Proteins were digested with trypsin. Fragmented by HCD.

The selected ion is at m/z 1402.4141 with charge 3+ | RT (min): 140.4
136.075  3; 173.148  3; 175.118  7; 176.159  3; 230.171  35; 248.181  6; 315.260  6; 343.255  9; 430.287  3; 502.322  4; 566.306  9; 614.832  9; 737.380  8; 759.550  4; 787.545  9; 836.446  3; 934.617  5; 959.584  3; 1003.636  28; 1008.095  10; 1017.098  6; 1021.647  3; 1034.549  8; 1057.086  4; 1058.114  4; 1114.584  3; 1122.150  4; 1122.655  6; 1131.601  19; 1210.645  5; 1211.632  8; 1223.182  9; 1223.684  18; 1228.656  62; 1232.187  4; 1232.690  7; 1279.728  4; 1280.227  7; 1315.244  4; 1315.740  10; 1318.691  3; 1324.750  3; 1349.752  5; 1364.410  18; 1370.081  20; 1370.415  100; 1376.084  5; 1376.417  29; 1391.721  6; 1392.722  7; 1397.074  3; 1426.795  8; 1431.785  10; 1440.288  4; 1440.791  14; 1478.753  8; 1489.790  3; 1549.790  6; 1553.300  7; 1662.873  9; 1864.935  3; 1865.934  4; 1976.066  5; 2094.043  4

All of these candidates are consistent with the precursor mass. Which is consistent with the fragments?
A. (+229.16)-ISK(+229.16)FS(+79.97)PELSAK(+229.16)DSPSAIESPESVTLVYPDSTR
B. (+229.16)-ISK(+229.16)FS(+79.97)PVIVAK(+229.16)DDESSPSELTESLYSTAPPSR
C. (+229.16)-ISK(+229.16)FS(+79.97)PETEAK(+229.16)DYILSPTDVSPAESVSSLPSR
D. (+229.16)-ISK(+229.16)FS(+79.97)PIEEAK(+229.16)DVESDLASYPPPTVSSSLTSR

D, which is (+229.16)-ISK(+229.16)FS(+79.97)PIEEAK(+229.16)DVESDLASYPPPTVSSSLTSR.

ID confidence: 99%
What each peak is: 1228.66 -> y_12, 230.17 -> cleaved tag, 1003.64 -> b_5-H3PO4, 1131.60 -> y_11, 1223.68 -> b_16-H3PO4^2 isotope, 1440.79 -> b_8, 1008.10 -> b_12-H3PO4^2, 1315.74 -> b_18-H3PO4^2 isotope, 1223.18 -> b_16-H3PO4^2, 566.31 -> y_11^2, 787.55 -> b_3, 1662.87 -> y_16, 343.26 -> b_1, 614.83 -> y_12^2, 1034.55 -> y_10, 1478.75 -> y_14, 737.38 -> y_7, 1211.63 -> y_12-NH3, 175.12 -> y_1, 1280.23 -> b_17-H3PO4^2 isotope, 1392.72 -> y_13 isotope, 1391.72 -> y_13, 1122.66 -> b_14-H3PO4^2 isotope, 1549.79 -> y_15, 315.26 -> a_1, 934.62 -> b_4, 1210.65 -> y_12-H2O, 1865.93 -> y_18 isotope, 502.32 -> b_5-H3PO4^2, 1057.09 -> b_12^2, 1122.15 -> b_14-H3PO4^2, 1315.24 -> b_18-H3PO4^2, 1279.73 -> b_17-H3PO4^2, 1440.29 -> b_20-H3PO4^2, 759.55 -> a_3, 1318.69 -> y_23^2, 836.45 -> y_8, 430.29 -> b_2, 1864.94 -> y_18, 1114.58 -> y_11-NH3, 136.08 -> imm Y